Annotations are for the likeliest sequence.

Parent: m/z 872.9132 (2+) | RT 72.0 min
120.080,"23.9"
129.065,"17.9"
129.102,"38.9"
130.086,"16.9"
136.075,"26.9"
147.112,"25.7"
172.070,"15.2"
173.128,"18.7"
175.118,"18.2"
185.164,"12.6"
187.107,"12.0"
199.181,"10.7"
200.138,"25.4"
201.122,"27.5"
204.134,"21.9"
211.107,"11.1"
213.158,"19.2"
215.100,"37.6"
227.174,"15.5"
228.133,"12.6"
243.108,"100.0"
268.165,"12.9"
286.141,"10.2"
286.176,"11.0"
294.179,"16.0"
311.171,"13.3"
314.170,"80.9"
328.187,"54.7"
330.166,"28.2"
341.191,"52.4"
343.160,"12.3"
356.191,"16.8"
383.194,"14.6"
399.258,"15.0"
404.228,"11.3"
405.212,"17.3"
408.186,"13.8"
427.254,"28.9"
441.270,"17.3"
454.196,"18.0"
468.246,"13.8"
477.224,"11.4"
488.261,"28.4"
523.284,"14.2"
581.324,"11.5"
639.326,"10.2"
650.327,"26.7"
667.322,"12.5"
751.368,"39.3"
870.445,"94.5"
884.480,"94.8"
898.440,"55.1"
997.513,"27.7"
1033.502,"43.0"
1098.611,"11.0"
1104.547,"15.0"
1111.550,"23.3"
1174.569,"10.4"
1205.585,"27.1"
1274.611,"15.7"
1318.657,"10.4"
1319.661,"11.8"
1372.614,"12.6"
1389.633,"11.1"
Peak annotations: 120.080 immonium F; 129.065 b2; 129.102 y1-H2O; 130.086 y1-NH3; 136.075 immonium Y; 147.112 y1; 243.108 b3; 294.179 y2; 343.160 internal NLD; 356.191 b4; 404.228 y3-H2O; 405.212 y3-NH3; 454.196 b5-NH3; 650.327 y5; 751.368 y6; 898.440 y7; 997.513 y8; 1111.550 y9; 1274.611 y10; 1372.614 y11-NH3; 1389.633 y11
Sequence: AGNLDYNVFTNNQFK
ID confidence: 99%
Not ruled out: -
Theoretical neutral mass: 1743.8216 Da | Precursor mass error: -5.6 ppm | Intensity explained: 35% | Backbone bonds with an ion: 11 of 14 | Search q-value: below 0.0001 | Taxon: Nitrospira moscoviensis | Measured neutral mass: 1743.812 Da | Residues the ladder does not order: A1-G2, N11-Q13
Apparently also in the isolation window: VDVLLTAYPGEVFHGK (2+, m/z 872.96): 204.134 y2; 215.100 b2; 314.170 b3; 341.191 y3; 427.254 b4; 488.261 y4; 870.445 y8; 1033.502 y9; 1104.547 y10; 1205.585 y11

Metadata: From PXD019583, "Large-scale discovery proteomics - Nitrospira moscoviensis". The specimen is from Nitrospira moscoviensis. Experimental condition: run type: fraction series; strain: M-1; genome: NZ_CP011801.1; material: cells; medium: NOB mineral salts medium with nitrite; setting: membrane bioreactor, steady state; extract: soluble protein fraction, high pH reversed-phase fractionated; fraction: high pH fraction 6. Digestion was done with trypsin. MS/MS acquired on Q Exactive.